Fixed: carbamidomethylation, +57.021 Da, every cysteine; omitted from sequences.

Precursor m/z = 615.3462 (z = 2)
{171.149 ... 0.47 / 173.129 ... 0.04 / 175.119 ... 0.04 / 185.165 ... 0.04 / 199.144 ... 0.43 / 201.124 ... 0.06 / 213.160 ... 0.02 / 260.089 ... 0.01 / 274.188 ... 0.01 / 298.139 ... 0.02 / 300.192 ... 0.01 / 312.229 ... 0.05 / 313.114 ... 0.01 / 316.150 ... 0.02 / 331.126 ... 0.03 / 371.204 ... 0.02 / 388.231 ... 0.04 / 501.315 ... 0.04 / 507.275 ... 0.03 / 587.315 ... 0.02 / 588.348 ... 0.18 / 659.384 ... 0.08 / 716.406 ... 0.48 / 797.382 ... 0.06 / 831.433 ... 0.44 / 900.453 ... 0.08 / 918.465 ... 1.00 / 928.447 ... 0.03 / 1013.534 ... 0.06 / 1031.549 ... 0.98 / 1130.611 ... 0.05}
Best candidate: VVLSDGASINVR
P(correct): 99%
Next best: n/a
Backbone bonds with an ion: 11 of 11
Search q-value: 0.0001
Protein match: 39S ribosomal protein L55, mitochondrial (LOC113495483, A0A7E5VP50)
Precursor neutral mass: 1228.678 Da
Interpreted peaks:
171.149  a2
173.129  int LS-CO
175.119  y1
185.165  int VL-CO
199.144  b2
201.124  int LS
213.160  int VL
260.089  int SDG
274.188  y2
298.139  int LSD-H2O
300.192  int VLS
312.229  b3
316.150  int LSD
331.126  int SDGA
371.204  y3-NH3
388.231  y3
501.315  y4
507.275  y10-H2O++
588.348  y5
659.384  y6
716.406  y7
831.433  y8
900.453  y9-H2O
918.465  y9
1013.534  y10-H2O
1031.549  y10
1130.611  y11

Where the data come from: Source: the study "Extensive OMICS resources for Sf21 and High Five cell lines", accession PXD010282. Species listed for the study: Spodoptera frugiperda and Trichoplusia ni. Conditions of this sample: strain: High Five; material: cells; extract: tryptic peptides, high pH reversed-phase prefractionated; method: MaxQuant Andromeda peak list, HCD FTMS. Proteolysis was carried out with trypsin. Note that fragments of known charge are reported as if singly charged.